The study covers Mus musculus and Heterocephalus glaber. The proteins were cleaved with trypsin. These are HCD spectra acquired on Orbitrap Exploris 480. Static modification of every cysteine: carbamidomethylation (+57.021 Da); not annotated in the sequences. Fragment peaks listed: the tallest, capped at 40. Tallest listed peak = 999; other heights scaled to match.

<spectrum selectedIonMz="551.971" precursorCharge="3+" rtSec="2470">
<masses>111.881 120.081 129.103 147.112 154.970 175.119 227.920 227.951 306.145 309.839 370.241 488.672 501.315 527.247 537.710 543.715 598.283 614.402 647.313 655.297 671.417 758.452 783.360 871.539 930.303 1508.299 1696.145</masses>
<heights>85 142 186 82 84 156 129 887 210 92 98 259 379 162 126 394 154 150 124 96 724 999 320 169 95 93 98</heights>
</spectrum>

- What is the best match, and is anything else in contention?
  (pyro)-QATKDAGQISGLNVLR (prob. 0.99)

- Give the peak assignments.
  175.12 = y1 | 370.24 = y3-NH3 | 501.32 = y4 | 527.25 = b5 | 598.28 = b6 | 614.40 = y5 | 655.30 = b7 | 671.42 = y6 | 758.45 = y7 | 783.36 = b8 | 871.54 = y8

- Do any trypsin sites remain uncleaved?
  1: after K4.

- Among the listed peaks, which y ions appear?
  y1, y4, y5, y6, y7 and y8.

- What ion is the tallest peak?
  It is y7 at m/z 758.452: the last 7 residues (SGLNVLR), charge 1+.

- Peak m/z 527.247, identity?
  The peak at m/z 527.247 is b5: the first 5 residues (QATKD), charge 1+.